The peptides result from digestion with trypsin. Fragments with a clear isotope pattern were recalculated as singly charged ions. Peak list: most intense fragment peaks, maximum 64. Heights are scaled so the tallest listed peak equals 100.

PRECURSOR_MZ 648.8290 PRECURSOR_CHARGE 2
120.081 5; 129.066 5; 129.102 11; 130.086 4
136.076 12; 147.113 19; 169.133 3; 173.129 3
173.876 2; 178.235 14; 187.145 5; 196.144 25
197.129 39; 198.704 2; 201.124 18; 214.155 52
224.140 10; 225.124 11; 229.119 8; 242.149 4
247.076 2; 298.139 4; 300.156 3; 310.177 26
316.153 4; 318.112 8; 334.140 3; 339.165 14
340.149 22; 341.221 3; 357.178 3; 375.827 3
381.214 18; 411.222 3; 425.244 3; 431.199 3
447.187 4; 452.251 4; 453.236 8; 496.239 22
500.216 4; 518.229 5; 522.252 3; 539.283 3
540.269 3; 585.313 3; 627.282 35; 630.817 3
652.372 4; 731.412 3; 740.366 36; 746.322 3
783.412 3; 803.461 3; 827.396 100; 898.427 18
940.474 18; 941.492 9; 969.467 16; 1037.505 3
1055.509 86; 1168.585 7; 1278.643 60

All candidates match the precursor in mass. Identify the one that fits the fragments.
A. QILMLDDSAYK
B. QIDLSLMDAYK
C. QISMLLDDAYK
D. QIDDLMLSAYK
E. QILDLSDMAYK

B.

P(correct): 0.99
Peak labels:
147.11 y1
310.18 y2
381.21 y3
496.24 y4
627.28 y5
740.37 y6
827.40 y7
940.47 y8
1055.51 y9
1168.59 y10
242.15 b2
357.18 b3
129.10 y1-H2O
130.09 y1-NH3
1037.51 y9-H2O
224.14 b2-H2O
225.12 b2-NH3
339.17 b3-H2O
340.15 b3-NH3
452.25 b4-H2O
453.24 b4-NH3
539.28 b5-H2O
540.27 b5-NH3
652.37 b6-H2O
783.41 b7-H2O
898.43 b8-H2O
969.47 b9-H2O
214.16 a2
173.13 int LS-CO
201.12 int LS
229.12 int ID
247.08 int MD
298.14 int DLS-H2O
316.15 int DLS
318.11 int MDA
431.20 int LMDA
136.08 Imm-Y